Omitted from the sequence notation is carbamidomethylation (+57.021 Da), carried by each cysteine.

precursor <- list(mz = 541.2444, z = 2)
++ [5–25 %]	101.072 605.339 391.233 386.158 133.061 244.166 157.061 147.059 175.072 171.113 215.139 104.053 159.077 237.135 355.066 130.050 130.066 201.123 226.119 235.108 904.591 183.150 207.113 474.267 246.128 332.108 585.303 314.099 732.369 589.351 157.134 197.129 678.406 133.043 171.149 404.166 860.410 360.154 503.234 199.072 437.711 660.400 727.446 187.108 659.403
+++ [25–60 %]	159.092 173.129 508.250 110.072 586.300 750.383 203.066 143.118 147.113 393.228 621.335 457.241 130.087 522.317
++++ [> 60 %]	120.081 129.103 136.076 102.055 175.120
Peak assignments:
120.081	Imm-F
102.055	a1
175.120	y1
508.250	y4
750.383	y6
393.228	y3
621.335	y5
130.050	b1
332.108	b3
314.099	b3-H2O
732.369	y6-H2O
199.072	b2-H2O
Likeliest peptide: [Acetyl]-SSDELDAFR
ID confidence: confident
Modifications: acetylation on the N-terminus
Molecular formula: C45H68N12O19
Calculated mass: 1080.4724 Da
Mass error: +1.7 ppm
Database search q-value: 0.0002
Measured neutral mass: 1080.474 Da
Residues whose order the peaks leave open: S2-D3, A7-F8

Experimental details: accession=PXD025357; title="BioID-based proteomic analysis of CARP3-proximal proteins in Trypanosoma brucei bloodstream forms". The sample under study is from Trypanosoma brucei. Experimental condition: material: cells; time: bloodstream form. Protease: trypsin. The data come from Q Exactive. The peak lists were processed by MaxQuant, which moves fragments of known charge to their 1+ m/z.